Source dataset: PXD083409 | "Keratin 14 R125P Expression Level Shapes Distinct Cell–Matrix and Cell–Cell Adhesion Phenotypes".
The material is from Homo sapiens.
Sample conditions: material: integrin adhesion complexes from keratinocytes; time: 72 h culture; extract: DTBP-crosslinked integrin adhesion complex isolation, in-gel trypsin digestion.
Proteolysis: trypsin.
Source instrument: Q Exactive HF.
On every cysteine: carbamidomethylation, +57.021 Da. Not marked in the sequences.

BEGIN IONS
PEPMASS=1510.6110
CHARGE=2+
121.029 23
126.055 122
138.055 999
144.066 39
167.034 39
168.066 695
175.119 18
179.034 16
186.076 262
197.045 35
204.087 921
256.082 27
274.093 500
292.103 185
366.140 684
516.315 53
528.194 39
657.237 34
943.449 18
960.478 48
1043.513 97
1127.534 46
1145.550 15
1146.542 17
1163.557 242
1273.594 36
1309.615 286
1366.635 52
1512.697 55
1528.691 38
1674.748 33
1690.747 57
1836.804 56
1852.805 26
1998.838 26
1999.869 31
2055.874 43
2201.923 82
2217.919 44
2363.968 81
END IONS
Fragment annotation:
mz,ion
175.12,y1
516.32,y4
138.06,ox HexNAc fragment
144.07,ox HexNAc fragment
168.07,ox HexNAc-2H2O
186.08,ox HexNAc-H2O
204.09,ox HexNAc
274.09,ox NeuAc-H2O
292.10,ox NeuAc
366.14,ox HexHexNAc
528.19,ox Hex2HexNAc
657.24,ox HexHexNAcNeuAc
960.48,Y0
1163.56,Y1
1309.62,Y1+Fuc
1366.64,Y2
1512.70,Y2+Fuc
1528.69,Y3
1690.75,Y4
1852.81,Y5
Peptide matches:
#1 N[Glycan:HexNAc4Hex5Fuc1NeuAc1]ASGDELVR (good)
Mods: an N-glycan of composition HexNAc4Hex5Fuc1NeuAc1 on N1; Chemical formula: C117H194N18O73; Theoretical neutral mass: 3019.2022 Da; Matched intensity: 85%; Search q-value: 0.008; Taxon: Homo sapiens; Neutral mass: 3019.207 Da; Stretches of unproven order: N1-D5, E6-V8